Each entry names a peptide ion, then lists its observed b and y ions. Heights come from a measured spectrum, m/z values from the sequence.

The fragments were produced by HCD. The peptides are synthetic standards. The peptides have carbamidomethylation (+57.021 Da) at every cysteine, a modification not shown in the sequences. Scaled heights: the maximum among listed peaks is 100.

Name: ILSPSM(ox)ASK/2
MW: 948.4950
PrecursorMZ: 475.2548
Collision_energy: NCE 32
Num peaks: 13
147.1128 3 y1
227.1754 43 b2
234.1448 2 y2
305.1819 3 y3
314.2074 8 b3
318.6547 18 y6++
362.1707 10 y7++
418.7128 1 y8++
452.2173 4 y4
539.2494 11 y5
636.3021 55 y6
723.3342 100 y7
836.4182 17 y8

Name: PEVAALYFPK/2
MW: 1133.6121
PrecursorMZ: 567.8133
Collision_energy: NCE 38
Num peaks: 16
147.1128 15 y1
227.1026 100 b2
244.1656 92 y2
326.1711 27 b3
391.2340 40 y3
397.2082 9 b4
468.2453 11 b5
554.2973 9 y4
581.3293 8 b6
667.3813 5 y5
738.4185 7 y6
744.3926 2 b7
809.4556 10 y7
891.4611 1 b8
908.5240 10 y8
1037.5667 5 y9

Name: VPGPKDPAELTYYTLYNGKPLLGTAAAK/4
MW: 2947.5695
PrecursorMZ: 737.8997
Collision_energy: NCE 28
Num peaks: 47
145.0972 9 y3++
147.1128 5 y1
197.1284 12 b2
218.1499 7 y2
254.1499 2 b3
289.1870 4 y3
316.1923 1 y7++
346.1923 2 b7++
381.7109 8 b8++
421.2607 16 y9++
446.2322 34 b9++
461.2718 3 y5
485.3082 2 y10++
502.7742 50 b10++
513.8190 3 y11++
518.2933 15 y6
553.2980 51 b11++
560.9822 5 y16+++
570.8404 14 y12++
594.3246 6 b6
615.3366 5 y17+++
631.3774 9 y7
634.8297 16 b12++
649.0192 2 y18+++
652.3721 47 y13++
686.7139 2 y19+++
703.3615 3 b19+++
708.9141 38 y14++
716.3614 6 b13++
759.4379 83 y15++
762.4145 40 b8
766.8852 4 b14++
840.9696 100 y16++
891.4570 40 b9
918.1567 2 y26+++
922.5013 57 y17++
950.5076 4 y27+++
973.0251 38 y18++
1004.5411 18 b10
1026.6306 5 y11
1029.5671 8 y19++
1054.5386 2 b19++
1094.0884 3 y20++
1105.5887 13 b11
1140.6736 4 y12
1268.6521 3 b12
1303.7368 4 y13

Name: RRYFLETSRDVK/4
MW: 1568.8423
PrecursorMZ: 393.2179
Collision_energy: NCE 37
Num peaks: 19
147.1128 78 y1
157.1084 24 b2++
202.1186 5 y5+++
238.6400 16 b3++
246.1812 34 y2
312.1743 40 b4++
313.2095 7 b2
361.2082 5 y3
368.7163 23 b5++
403.8878 59 b9+++
433.2376 52 b6++
442.2301 100 b10+++
475.2529 14 b11+++
483.7614 11 b7++
527.2775 20 b8++
604.3413 6 y5
623.3412 9 b4
705.3890 17 y6
834.4316 9 y7

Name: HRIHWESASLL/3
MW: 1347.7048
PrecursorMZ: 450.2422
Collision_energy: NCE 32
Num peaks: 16
132.1019 100 y1
245.1860 9 y2
272.6588 5 b4++
294.1673 12 b2
365.6984 23 b5++
407.2514 6 b3
430.2197 86 b6++
473.7357 68 b7++
509.2543 55 b8++
552.7703 63 b9++
609.3123 5 b10++
730.3896 14 b5
859.4322 11 b6
946.4642 2 b7
1017.5013 3 b8
1104.5333 5 b9

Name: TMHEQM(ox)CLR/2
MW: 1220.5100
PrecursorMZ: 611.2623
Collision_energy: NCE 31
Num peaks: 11
175.1190 4 y1
288.2030 1 y2
370.1544 19 b3
448.2337 2 y3
495.2182 100 y7++
499.1969 7 b4
560.7385 11 y8++
595.2690 5 y4
723.3276 15 y5
852.3702 27 y6
989.4291 16 y7

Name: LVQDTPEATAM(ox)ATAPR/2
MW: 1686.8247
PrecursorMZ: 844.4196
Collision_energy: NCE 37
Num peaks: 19
175.1190 23 y1
213.1598 34 b2
272.1717 28 y2
341.2183 17 b3
343.2088 28 y3
444.2565 10 y4
456.2453 13 b4
515.2936 21 y5
557.2930 8 b5
566.2768 10 y11++
662.3290 7 y6
733.3661 14 y7
834.4138 29 y8
905.4509 22 y9
1034.4935 13 y10
1131.5463 100 y11
1232.5940 12 y12
1244.5828 8 b12
1347.6208 11 y13

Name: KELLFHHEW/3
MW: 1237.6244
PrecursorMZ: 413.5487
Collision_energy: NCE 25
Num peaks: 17
205.0972 100 y1
258.1448 9 b2
304.6324 17 y4++
371.2289 31 b3
378.1666 22 y5++
434.7086 20 y6++
453.2532 31 b7++
471.1987 35 y3
484.3130 34 b4
491.2507 38 y7++
517.7745 70 b8++
555.7720 75 y8++
608.2576 85 y4
631.3813 8 b5
755.3260 55 y5
768.4403 62 b6
868.4100 24 y6

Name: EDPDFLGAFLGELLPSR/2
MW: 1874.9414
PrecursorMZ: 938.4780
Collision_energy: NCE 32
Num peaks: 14
175.1190 11 y1
359.2037 45 y3
472.2878 12 y4
585.3719 13 y5
604.2249 10 b5
717.3090 5 b6
771.4359 36 y7
884.5200 27 y8
1031.5884 36 y9
1102.6255 24 y10
1159.6470 100 y11
1272.7311 40 y12
1419.7994 11 y13
1534.8264 5 y14